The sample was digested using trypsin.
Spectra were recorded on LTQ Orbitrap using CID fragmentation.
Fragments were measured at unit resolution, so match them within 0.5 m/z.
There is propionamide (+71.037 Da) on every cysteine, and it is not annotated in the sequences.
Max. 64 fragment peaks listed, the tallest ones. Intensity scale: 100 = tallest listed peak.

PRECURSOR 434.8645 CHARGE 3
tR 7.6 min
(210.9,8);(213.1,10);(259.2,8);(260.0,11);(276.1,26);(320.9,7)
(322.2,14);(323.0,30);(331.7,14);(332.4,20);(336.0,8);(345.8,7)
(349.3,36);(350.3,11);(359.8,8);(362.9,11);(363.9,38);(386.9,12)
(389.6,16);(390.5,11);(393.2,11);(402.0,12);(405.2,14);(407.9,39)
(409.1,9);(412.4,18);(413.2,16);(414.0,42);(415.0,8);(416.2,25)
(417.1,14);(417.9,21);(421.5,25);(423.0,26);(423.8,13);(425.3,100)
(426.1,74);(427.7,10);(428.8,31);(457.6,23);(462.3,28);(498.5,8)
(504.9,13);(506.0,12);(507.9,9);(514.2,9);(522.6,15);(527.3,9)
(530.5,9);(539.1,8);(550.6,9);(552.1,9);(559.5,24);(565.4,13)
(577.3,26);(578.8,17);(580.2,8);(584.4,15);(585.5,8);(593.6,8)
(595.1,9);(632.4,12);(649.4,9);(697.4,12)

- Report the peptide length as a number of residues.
  It has 11 residues.

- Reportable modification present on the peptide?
  Yes. Modification(s): oxidation on M6.

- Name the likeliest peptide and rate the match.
  LAHQEM(+15.99)DGETR
ID confidence: 99%
Competing matches: none

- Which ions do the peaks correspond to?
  {"y2": 276.1, "y3": 405.2, "y4": 462.3, "y5": 577.3, "y6++": 362.9, "y10++": 595.1, "b3": 322.2, "b6++": 363.9, "b9++": 514.2, "y2-NH3": 259.2, "precursor-H2O+++": 428.8}

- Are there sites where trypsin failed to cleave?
  No missed cleavages.

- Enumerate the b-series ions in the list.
  b3, b6 and b9.

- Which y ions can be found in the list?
  y2, y3, y4, y5, y6 and y10.

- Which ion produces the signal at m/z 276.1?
  The signal at m/z 276.1 is annotated y2: the last 2 residues (TR), charge 1+.